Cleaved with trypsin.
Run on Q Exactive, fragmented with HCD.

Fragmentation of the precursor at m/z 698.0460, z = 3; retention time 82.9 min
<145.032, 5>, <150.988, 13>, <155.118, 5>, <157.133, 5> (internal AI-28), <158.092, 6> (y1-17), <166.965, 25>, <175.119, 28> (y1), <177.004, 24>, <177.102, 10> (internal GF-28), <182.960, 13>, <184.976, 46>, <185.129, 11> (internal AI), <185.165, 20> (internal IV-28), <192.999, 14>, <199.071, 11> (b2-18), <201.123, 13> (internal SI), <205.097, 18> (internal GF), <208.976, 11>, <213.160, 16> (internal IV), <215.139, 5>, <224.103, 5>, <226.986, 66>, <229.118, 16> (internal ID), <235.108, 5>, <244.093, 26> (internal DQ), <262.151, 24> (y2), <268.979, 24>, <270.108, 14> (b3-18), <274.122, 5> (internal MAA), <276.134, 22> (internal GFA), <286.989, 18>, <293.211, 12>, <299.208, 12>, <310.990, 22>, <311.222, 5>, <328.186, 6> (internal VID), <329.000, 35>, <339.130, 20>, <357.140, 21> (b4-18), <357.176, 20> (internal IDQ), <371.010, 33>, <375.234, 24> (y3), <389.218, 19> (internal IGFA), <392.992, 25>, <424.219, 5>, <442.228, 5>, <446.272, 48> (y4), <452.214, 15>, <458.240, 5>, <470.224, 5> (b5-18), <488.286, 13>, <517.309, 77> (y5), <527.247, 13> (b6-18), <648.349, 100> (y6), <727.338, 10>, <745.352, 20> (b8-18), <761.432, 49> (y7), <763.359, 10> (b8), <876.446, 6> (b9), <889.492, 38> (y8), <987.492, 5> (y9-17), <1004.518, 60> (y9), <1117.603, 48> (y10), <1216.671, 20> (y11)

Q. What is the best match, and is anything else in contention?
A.
1. ESASIGFAIVIDQLMAALSR, firm

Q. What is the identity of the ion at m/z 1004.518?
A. That peak, m/z 1004.518, is y9: the last 9 residues (DQLMAALSR), charge 1+.